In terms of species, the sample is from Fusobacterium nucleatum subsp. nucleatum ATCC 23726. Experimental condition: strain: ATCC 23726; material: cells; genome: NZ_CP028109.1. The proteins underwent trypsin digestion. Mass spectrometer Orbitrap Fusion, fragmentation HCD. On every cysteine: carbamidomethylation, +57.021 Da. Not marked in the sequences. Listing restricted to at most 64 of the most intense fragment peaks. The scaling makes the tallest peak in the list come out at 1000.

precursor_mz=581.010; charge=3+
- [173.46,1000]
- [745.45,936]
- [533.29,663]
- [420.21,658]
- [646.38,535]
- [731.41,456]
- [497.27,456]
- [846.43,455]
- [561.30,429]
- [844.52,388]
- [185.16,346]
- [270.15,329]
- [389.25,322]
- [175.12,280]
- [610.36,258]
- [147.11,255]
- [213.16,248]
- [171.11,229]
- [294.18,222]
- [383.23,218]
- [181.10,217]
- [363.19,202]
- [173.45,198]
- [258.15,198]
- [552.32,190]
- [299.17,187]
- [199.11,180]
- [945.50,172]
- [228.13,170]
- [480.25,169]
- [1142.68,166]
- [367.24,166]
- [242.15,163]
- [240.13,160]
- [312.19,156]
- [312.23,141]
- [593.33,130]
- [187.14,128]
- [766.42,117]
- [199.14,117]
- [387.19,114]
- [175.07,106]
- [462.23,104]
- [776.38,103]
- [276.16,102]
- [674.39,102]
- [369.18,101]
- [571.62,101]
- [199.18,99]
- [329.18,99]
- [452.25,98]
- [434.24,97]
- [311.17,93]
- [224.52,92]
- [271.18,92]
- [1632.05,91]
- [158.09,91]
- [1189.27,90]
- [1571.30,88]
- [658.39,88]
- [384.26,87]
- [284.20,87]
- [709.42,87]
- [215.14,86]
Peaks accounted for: 147.11 y1 +K, 276.16 y2 +E, 363.19 y3 +S, 420.21 y4 +G, 533.29 y5 +I, 646.38 y6 +I, 745.45 y7 +V, 844.52 y8 +V, 1142.68 y11 +ANI, 175.07 b2 +SS, 258.15 y2-H2O, 270.15 b3-H2O, 766.42 b8-H2O, 284.20 internal-IIG, 294.18 internal-IPT-H2O, 299.17 internal-LAN, 312.19 internal-IPT, 312.23 internal-IVV, 383.23 internal-PTLA, 387.19 internal-IGSE, 497.27 internal-PTLAN, 610.36 internal-PTLANI
Shortlist:
#1 SSIPTLANIVVIIGSEK | confident, 99%
Monoisotopic mass: 1740.0033 Da; Explained intensity: 45%; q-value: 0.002; Protein: LytR/CpsA/Psr regulator C-terminal domain-containing protein (HMPREF0397_1146, D5RD61); Precursor neutral mass: 1740.008 Da
Looks chimeric with: SAIGIGALLVDGIGDTLR/3 at m/z 581.00, with 175.12 y1, 329.18 b4, 389.25 y3, 561.30 y5, 731.41 y7, 846.43 y8, 945.50 y9